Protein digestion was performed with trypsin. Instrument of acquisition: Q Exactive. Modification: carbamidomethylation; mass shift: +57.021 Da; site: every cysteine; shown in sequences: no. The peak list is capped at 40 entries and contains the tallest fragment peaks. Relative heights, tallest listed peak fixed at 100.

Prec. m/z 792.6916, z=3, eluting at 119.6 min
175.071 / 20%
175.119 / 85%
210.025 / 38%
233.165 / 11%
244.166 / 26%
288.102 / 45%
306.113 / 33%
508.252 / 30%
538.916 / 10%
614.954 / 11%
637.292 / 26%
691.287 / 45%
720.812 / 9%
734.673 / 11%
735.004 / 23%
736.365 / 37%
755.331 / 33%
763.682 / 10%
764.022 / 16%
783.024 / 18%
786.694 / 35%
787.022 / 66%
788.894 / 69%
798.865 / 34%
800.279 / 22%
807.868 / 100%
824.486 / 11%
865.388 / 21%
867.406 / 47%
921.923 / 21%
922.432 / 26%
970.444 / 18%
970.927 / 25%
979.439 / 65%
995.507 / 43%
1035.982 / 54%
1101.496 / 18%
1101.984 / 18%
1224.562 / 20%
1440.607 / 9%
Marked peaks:
y1: 175.119
y15^2: 788.894
precursor-NH3^3: 787.022
y18^2: 979.439
y19^2: 1035.982
y7: 867.406
b3-H2O: 288.102
y8: 995.507
y6: 736.365
precursor-H2O^3: 786.694
b3: 306.113
b15^2: 755.331
y4: 508.252
y5: 637.292
y17^2 iso1: 922.432
y18-NH3^2: 970.927
y20^3 iso1: 735.004
b7: 800.279
y16^2: 865.388
y17^2: 921.923
b2: 175.071
y11: 1224.562
b21^2: 1101.496
b19^2: 970.444
y21^3 iso1: 764.022
y20^3: 734.673
y21^3: 763.682
First choice: SSMIDLDPAALGGDKMVEAFDR + a potassium ion in place of a proton (+37.956 Da) (site open) [90%]
Measured neutral mass: 2375.053 Da